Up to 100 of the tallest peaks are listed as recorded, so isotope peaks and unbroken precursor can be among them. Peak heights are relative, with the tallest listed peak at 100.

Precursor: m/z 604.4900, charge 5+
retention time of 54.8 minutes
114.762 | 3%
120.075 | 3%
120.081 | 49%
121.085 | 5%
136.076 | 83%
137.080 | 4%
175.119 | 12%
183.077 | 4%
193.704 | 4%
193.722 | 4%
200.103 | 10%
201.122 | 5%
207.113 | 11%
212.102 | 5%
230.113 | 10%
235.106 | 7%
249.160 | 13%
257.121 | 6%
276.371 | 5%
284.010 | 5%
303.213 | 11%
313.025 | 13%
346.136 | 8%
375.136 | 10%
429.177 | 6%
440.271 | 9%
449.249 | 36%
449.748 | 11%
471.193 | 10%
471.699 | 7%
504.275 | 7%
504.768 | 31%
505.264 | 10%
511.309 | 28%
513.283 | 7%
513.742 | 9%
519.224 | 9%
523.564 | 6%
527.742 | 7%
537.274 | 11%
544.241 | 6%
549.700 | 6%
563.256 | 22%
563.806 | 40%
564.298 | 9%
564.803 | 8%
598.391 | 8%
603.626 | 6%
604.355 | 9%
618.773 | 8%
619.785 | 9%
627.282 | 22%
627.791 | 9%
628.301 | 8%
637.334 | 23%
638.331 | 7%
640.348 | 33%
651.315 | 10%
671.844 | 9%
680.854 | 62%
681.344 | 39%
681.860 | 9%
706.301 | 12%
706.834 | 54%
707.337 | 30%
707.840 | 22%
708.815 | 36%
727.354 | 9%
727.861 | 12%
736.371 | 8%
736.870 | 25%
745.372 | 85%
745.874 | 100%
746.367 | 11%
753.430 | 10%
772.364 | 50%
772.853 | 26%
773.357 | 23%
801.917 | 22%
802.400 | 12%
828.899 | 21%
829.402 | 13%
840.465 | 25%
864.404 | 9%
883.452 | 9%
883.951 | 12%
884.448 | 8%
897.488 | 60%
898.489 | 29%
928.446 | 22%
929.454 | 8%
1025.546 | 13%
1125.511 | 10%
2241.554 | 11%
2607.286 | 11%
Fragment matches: y1 +R 175.12, y2 +K 303.21, y3 +H 440.27, y4 +A 511.31, y5 +E 640.35, y6 +I 753.43, y7 +S 840.47, y8 +G 897.49, y8++ 449.25, y9 +Q 1025.55, y9++ 513.28, y10++ +T 563.81, y11++ +F 637.33, y12++ +S 680.85, y13++ +E 745.37, y14++ +I 801.92, y15++ +Y 883.45, b3 +AAN 257.12, b9++ 471.19, b10++ +L 527.74, b11 +A 1125.51, b11++ 563.26, b12++ +Q 627.28, b13++ +Y 708.82, y9-H2O++ 504.28, y9-NH3++ 504.77, y12-H2O++ 671.84, y13-H2O++ 736.37, y13-NH3++ 736.87, b10-NH3++ 519.22, b12-NH3++ 618.77, b16-H2O++ 864.40, internal AQ 200.10, internal SI 201.12, internal SF-CO 207.11, internal TQ-H2O 212.10, internal TQ 230.11, internal SF 235.11, immonium F 120.08, immonium Y 136.08, immonium F isotope 121.09, immonium Y isotope 137.08, y8++ isotope 449.75, b9++ isotope 471.70, y13++ isotope 745.87, y15++ isotope 883.95, y15++ 2nd isotope 884.45, y8 isotope 898.49
Top candidate: AANSHQGQM(ox)LAQYIESFTQGSIEAHKR [90%]
Modifications: oxidation on M9
Elemental formula: C128H200N40O43S
Precursor error: -9.2 ppm
Cleavages seen: 19 of 26

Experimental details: Species of origin: Homo sapiens. Frag. method: HCD.